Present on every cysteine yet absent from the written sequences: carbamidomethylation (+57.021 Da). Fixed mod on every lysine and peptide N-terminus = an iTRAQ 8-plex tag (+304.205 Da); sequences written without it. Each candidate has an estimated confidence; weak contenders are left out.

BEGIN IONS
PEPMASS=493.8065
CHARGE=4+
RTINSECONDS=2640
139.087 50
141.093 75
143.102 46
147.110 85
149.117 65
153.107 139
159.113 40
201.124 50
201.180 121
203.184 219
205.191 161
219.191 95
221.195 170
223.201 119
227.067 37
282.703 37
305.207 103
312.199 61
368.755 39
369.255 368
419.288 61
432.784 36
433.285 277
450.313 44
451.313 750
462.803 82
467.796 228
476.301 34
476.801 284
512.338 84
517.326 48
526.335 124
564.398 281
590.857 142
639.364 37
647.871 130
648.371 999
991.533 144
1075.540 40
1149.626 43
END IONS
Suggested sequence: KQSVEDILK, 0.99
Mods: only the fixed ones | Monoisotopic mass: 1971.2133 Da | Cleavages seen: 8 of 8 | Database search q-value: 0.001 | Observed mass: 1971.197 Da | Residues the ladder does not order: none
Ions assigned: y2^2 282.70, b1^2 369.26, b2^2 433.29, y1 451.31, b3-18^2 467.80, b3^2 476.80, b4-18^2 517.33, b4^2 526.34, y2 564.40, b5^2 590.86, b6-18^2 639.36, b6^2 648.37

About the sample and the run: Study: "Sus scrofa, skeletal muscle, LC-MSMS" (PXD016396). The analysed material came from Sus scrofa domesticus. Recorded for this sample: run type: fraction series; strain: Duroc x Landrace x Large White crossbred; material: longissimus dorsi skeletal muscle; multiplexed diets: control (1.31% lysine), lysine deficiency (0.83% lysine), lysine rescue, pooled reference; fraction: 12. Digestion of the proteins employed trypsin. The fragmentation method was HCD, and the measurements were made on Orbitrap Fusion.